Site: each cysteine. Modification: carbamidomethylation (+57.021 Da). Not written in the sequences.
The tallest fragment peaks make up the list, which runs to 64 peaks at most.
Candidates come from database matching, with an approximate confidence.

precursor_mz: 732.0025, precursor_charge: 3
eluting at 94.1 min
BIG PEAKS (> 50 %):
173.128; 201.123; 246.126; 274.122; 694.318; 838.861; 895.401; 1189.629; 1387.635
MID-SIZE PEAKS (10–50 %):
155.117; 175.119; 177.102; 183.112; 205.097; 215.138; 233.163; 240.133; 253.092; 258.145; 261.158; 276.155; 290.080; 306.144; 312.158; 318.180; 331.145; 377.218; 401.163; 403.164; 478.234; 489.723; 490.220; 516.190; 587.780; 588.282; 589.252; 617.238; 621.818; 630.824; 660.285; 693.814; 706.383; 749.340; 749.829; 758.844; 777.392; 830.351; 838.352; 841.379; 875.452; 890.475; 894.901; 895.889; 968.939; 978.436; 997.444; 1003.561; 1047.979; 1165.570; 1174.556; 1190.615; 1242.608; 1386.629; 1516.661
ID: VTGFLCEPDPVHFSEAMEK as its M+1 isotope
Match probability: 0.90
Neutral mass: 2192.986 Da (M+1 peak)
Residues whose order the peaks leave open: V1-T2, C6-E7, P8-D9, P10-V11, S14-E15, A16-M17, E18-K19
Annotation:
* 276.16 = y2 +EK
* 478.23 = y4 +AM
* 694.32 = y6 +SE
* 841.38 = y7 +F
* 978.44 = y8 +H
* 489.72 = y8++
* 1174.56 = y10 +PV
* 587.78 = y10++
* 1386.63 = y12 +PD
* 693.81 = y12++
* 838.35 = y14++ +CE
* 894.90 = y15++ +L
* 201.12 = b2 +VT
* 258.15 = b3 +G
* 749.34 = y13-H2O++
* 749.83 = y13-NH3++
* 183.11 = b2-H2O
* 240.13 = b3-H2O
* 173.13 = a2
* 306.14 = int TGF
* 312.16 = int DPV
* 318.18 = int GFL
* 403.16 = int LCE
* 490.22 = y8++ isotope
* 588.28 = y10++ isotope
* 838.86 = y14++ isotope
* 895.40 = y15++ isotope
* 1387.64 = y12 isotope
Another precursor seems to contribute: CLGELICTLNAAK, charge 2, m/z 731.87; its peaks: b2 274.12, b3 331.15, y7 777.39, y8 890.48, y9 1003.56, y11 1189.63

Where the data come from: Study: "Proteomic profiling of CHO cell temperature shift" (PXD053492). The specimen is from Cricetulus griseus. Conditions of this sample: strain: CHO-K1 (monoclonal antibody producing); material: cells; medium: SFM-II; treatment: temperature shift to 31 °C. Proteolytic enzyme: trypsin. The fragmentation method was HCD, and the measurements were made on Orbitrap Eclipse.